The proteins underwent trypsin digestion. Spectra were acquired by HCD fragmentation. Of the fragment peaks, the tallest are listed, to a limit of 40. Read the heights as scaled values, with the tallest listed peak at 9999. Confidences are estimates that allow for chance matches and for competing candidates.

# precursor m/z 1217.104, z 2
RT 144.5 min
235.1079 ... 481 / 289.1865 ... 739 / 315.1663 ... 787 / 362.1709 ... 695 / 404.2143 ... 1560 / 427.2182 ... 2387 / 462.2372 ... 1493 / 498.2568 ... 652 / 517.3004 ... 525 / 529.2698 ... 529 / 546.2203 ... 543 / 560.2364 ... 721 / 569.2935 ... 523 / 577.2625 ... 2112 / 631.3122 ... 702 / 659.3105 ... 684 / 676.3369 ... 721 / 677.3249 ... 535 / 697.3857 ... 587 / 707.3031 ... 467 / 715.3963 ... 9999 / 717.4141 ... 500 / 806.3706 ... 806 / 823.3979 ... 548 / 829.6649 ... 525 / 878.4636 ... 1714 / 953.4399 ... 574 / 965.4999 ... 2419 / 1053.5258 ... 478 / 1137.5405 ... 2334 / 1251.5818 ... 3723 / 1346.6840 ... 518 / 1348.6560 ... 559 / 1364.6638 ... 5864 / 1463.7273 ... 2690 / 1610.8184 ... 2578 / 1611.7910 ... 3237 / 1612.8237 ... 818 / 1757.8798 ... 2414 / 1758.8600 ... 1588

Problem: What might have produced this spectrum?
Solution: VDFSNLFFVLNGDSYPTLDAAK
Confidence: 99%

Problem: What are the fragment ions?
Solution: 715.3963: y7; 1364.6638: y13; 1251.5818: y12; 1463.7273: y14; 1610.8184: y15; 965.4999: y9; 1757.8798: y16; 427.2182: int PTLD; 1137.5405: y11; 878.4636: y8; 404.2143: y4; 462.2372: int FSNL; 806.3706: b7-17; 315.1663: int SNL; 289.1865: y3; 676.3369: b6; 362.1709: b3; 659.3105: b6-17; 498.2568: int PTLDA; 697.3857: y7-18; 953.4399: b8-17; 823.3979: b7; 546.2203: b5-17; 517.3004: y5; 569.2935: int PTLDAA; 235.1079: int FS